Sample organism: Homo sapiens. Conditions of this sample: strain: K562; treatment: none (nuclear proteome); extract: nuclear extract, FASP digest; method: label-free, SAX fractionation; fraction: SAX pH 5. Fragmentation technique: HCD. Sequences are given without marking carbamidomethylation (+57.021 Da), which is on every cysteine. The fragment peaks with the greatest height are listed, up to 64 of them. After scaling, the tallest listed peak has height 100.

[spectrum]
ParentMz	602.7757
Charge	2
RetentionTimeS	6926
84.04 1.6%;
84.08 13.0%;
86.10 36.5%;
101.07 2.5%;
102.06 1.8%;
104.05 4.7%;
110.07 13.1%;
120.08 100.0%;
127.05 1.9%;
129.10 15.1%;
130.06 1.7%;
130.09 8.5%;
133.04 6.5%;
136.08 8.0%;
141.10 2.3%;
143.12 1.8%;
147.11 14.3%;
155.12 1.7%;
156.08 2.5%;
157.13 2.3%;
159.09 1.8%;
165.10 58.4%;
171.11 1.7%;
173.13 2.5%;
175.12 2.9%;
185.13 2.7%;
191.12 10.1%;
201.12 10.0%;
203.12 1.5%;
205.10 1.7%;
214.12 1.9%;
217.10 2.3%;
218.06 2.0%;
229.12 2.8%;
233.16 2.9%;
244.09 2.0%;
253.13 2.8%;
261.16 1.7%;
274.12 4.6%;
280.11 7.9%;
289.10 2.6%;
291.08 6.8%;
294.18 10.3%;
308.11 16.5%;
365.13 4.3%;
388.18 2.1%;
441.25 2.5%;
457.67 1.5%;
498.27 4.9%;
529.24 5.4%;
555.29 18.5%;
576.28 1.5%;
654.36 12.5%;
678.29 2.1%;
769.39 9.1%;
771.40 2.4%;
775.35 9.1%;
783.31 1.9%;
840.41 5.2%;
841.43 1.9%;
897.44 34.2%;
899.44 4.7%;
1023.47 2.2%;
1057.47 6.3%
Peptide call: FCGADVGGFFK (confidence 99%)
Modifications: only the fixed ones; Elemental formula: C56H77N13O15S; Theoretical neutral mass: 1203.5383 Da; Precursor error: -1.2 ppm; Explained intensity: 56%; Backbone bonds with an ion: 10 of 10; From protein: Neutral alpha-glucosidase AB (GANAB, Q14697); Position in protein: 643-653; Taxon: Homo sapiens; Residues the ladder does not order: none
Peak labels:
* 84.08 = immonium K-NH3
* 120.08 = immonium F
* 129.10 = y1-H2O
* 130.09 = y1-NH3
* 133.04 = immonium C(cam)
* 147.11 = y1
* 205.10 = int(GF)
* 214.12 = int(VGG)
* 244.09 = int(GAD)
* 280.11 = a2
* 289.10 = int(CGA)
* 294.18 = y2
* 308.11 = b2
* 365.13 = b3
* 441.25 = y3
* 498.27 = y4
* 529.24 = y10 2+
* 555.29 = y5
* 654.36 = y6
* 769.39 = y7
* 897.44 = y9
* 1057.47 = y10